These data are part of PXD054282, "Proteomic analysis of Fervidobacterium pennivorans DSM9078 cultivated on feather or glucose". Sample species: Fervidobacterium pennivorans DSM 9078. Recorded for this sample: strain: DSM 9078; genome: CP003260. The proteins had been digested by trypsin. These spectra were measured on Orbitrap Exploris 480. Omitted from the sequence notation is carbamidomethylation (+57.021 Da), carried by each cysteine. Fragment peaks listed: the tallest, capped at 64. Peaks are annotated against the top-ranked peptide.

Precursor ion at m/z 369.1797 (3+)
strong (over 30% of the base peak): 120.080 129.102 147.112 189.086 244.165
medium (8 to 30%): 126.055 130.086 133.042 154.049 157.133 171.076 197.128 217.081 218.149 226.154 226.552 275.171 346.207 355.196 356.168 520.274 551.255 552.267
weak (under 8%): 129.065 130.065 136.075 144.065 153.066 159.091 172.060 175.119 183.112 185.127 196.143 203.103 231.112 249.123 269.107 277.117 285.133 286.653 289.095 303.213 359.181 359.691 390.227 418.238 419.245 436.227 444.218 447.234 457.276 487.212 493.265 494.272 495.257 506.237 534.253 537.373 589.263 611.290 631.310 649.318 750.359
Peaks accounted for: 120.080 = immonium F; 129.102 = y1-H2O+; 130.086 = y1-NH3+; 133.042 = immonium C(cam); 147.112 = y1+; 218.149 = y2+; 275.171 = y3+; 289.095 = int(CAG); 346.207 = y4+; 356.168 = b3+; 444.218 = y8++; 487.212 = b4+; 506.237 = y5+; 750.359 = y7+
Peptide: AFHMICAGAK
Probability: 99%
Modifications: only the fixed ones
Calculated monoisotopic mass: 1104.5209 Da
Error: -3.2 ppm
Protein match: 4-hydroxy-tetrahydrodipicolinate synthase (dapA, H9UAA9)
Position in protein: 201-210
Species: Fervidobacterium pennivorans
Neutral mass: 1104.517 Da
Residues whose order the peaks leave open: A1-F2